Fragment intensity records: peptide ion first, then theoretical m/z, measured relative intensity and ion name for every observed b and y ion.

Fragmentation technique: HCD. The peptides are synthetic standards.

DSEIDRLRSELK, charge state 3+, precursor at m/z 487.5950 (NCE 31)
147.113 | 33 "y1" / 203.066 | 19 "b2" / 260.197 | 25 "y2" / 332.109 | 16 "b3" / 451.283 | 30 "y7++" /
508.796 | 100 "y8++" / 536.773 | 2 "b9++" / 565.338 | 59 "y9++" / 601.294 | 73 "b10++" / 629.859 | 82 "y10++" /
657.836 | 23 "b11++" / 673.375 | 33 "y11++"

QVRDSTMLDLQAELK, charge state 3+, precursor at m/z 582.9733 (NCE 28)
147.113 | 6 "y1" / 260.197 | 11 "y2" / 344.175 | 6 "b6++" / 351.213 | 5 "y6++" / 389.239 | 4 "y3" /
409.695 | 5 "b7++" / 460.277 | 25 "y4" / 465.269 | 5 "y8++" / 466.237 | 2 "b8++" / 499.262 | 1 "b4" /
523.750 | 14 "b9++" / 580.292 | 2 "b10++" / 586.294 | 2 "b5" / 588.335 | 31 "y5" / 644.322 | 2 "b11++" /
687.342 | 50 "b6" / 701.419 | 38 "y6" / 760.393 | 4 "y13++" / 809.927 | 1 "y14++" / 816.446 | 100 "y7" /
818.383 | 80 "b7" / 929.530 | 44 "y8" / 931.467 | 9 "b8" / 1046.494 | 25 "b9" / 1060.571 | 5 "y9" /
1159.578 | 2 "b10"

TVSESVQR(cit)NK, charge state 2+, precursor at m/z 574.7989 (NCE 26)
147.113 | 4 "y1" / 201.123 | 84 "b2" / 261.156 | 9 "y2" / 288.155 | 11 "b3" / 366.704 | 1 "y6++" /
417.198 | 4 "b4" / 418.241 | 8 "y3" / 474.741 | 17 "y8++" / 504.230 | 3 "b5" / 524.275 | 3 "y9++" /
546.299 | 13 "y4" / 603.298 | 2 "b6" / 645.368 | 8 "y5" / 731.357 | 1 "b7" / 732.400 | 24 "y6" /
861.442 | 10 "y7" / 888.442 | 1 "b8" / 948.474 | 100 "y8"

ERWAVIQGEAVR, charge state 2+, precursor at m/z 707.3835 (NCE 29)
175.119 | 23 "y1" / 286.151 | 16 "b2" / 345.224 | 16 "y3" / 531.289 | 6 "y5" / 642.336 | 3 "b5" /
642.862 | 100 "y11++" / 659.347 | 9 "y6" / 755.420 | 7 "b6" / 772.431 | 21 "y7" / 871.500 | 10 "y8" /
883.478 | 7 "b7" / 942.537 | 12 "y9" / 1069.542 | 15 "b9" / 1128.616 | 27 "y10" / 1140.580 | 10 "b10" /
1239.648 | 19 "b11"

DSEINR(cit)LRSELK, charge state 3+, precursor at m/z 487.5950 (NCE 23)
147.113 | 3 "y1" / 203.066 | 23 "b2" / 260.197 | 10 "y2" / 316.690 | 2 "y5++" / 332.109 | 13 "b3" /
373.232 | 5 "y6++" / 445.193 | 2 "b4" / 451.775 | 6 "y7++" / 508.796 | 64 "y8++" / 565.338 | 100 "y9++" /
629.859 | 91 "y10++" / 673.375 | 6 "y11++"

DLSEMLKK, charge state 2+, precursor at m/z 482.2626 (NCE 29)
147.113 | 8 "y1" / 229.118 | 24 "b2" / 275.208 | 10 "y2" / 316.150 | 3 "b3" / 368.207 | 12 "y6++" /
388.292 | 6 "y3" / 424.749 | 14 "y7++" / 445.193 | 2 "b4" / 519.332 | 10 "y4" / 576.233 | 2 "b5" /
648.375 | 14 "y5" / 735.407 | 100 "y6"

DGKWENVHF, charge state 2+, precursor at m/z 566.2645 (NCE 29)
301.151 | 18 "b3" / 303.145 | 72 "y2" / 402.214 | 4 "y3" / 480.240 | 33 "y7++" / 483.725 | 57 "b8++" /
487.230 | 20 "b4" / 508.751 | 51 "y8++" / 516.257 | 16 "y4" / 616.273 | 6 "b5" / 645.299 | 30 "y5" /
730.315 | 5 "b6" / 829.384 | 41 "b7" / 831.378 | 100 "y6"

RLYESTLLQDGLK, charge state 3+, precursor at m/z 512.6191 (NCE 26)
147.113 | 4 "y1" / 260.197 | 1 "y2" / 270.192 | 2 "b2" / 280.656 | 2 "y5++" / 281.653 | 2 "b4++" /
317.218 | 9 "y3" / 337.198 | 15 "y6++" / 375.693 | 2 "b6++" / 393.740 | 9 "y7++" / 432.245 | 14 "y4" /
433.256 | 10 "b3" / 444.263 | 2 "y8++" / 560.304 | 52 "y5" / 562.298 | 21 "b4" / 649.330 | 14 "b5" /
673.388 | 100 "y6" / 750.378 | 55 "b6" / 786.472 | 30 "y7" / 863.462 | 32 "b7" / 887.520 | 5 "y8" /
974.552 | 2 "y9" / 976.546 | 3 "b8"

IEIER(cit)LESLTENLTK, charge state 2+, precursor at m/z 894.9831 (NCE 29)
147.113 | 4 "y1" / 243.134 | 100 "b2" / 248.160 | 17 "y2" / 356.218 | 28 "b3" / 361.245 | 3 "y3" /
475.287 | 18 "y4" / 485.261 | 20 "b4" / 486.256 | 5 "b8++" / 604.330 | 14 "y5" / 642.346 | 5 "b5" /
705.378 | 35 "y6" / 773.920 | 3 "y13++" / 818.462 | 17 "y7" / 905.494 | 59 "y8" / 1034.536 | 79 "y9" /
1147.620 | 74 "y10" / 1304.706 | 11 "y11" / 1433.748 | 9 "y12"

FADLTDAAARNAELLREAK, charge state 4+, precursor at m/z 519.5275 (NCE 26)
147.113 | 1 "y1" / 218.150 | 6 "y2" / 219.113 | 23 "b2" / 334.140 | 10 "b3" / 365.235 | 2 "y6++" /
447.224 | 1 "b4" / 471.604 | 5 "y13+++" / 509.946 | 5 "y14+++" / 543.629 | 25 "y15+++" / 581.323 | 20 "y16+++" /
616.378 | 1 "y5" / 619.666 | 100 "y17+++" / 635.865 | 3 "y11++" / 643.345 | 42 "y18+++" / 671.383 | 5 "y12++" /
706.902 | 9 "y13++" / 729.462 | 1 "y6" / 764.416 | 12 "y14++" / 814.939 | 21 "y15++" / 871.481 | 2 "y16++"

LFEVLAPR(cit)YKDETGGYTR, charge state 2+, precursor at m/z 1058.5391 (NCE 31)
175.119 | 4 "y1" / 261.160 | 52 "b2" / 390.202 | 100 "b3" / 489.271 | 63 "b4" / 553.273 | 9 "y5" /
602.355 | 22 "b5" / 654.321 | 16 "y6" / 673.392 | 23 "b6" / 722.347 | 82 "y12++" / 757.865 | 33 "y13++" /
783.363 | 35 "y7" / 814.407 | 12 "y14++" / 863.942 | 17 "y15++" / 898.390 | 26 "y8" / 928.463 | 10 "y16++" /
1026.485 | 23 "y9" / 1189.548 | 46 "y10" / 1443.686 | 75 "y12" / 1514.723 | 28 "y13" / 1627.807 | 8 "y14"

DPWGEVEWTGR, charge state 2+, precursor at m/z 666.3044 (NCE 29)
175.119 | 3 "y1" / 213.087 | 24 "b2" / 232.140 | 3 "y2" / 333.188 | 6 "y3" / 399.166 | 14 "b3" /
456.188 | 6 "b4" / 519.267 | 16 "y4" / 560.265 | 11 "y9++" / 585.230 | 16 "b5" / 608.791 | 21 "y10++" /
648.310 | 29 "y5" / 684.299 | 4 "b6" / 747.378 | 30 "y6" / 813.341 | 4 "b7" / 876.421 | 18 "y7" /
933.442 | 100 "y8" / 1119.522 | 35 "y9"

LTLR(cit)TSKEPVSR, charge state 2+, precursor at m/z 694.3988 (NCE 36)
175.119 | 15 "y1" / 215.139 | 28 "b2" / 262.151 | 3 "y2" / 358.208 | 2 "y6++" / 401.725 | 2 "y7++" /
452.248 | 15 "y8++" / 458.272 | 52 "y4" / 530.791 | 4 "y9++" / 587.315 | 24 "y5" / 607.343 | 2 "b11++" /
637.857 | 3 "y11++" / 673.388 | 8 "b6" / 715.410 | 18 "y6" / 802.442 | 42 "y7" / 903.489 | 100 "y8" /
1060.575 | 6 "y9" / 1173.659 | 2 "y10"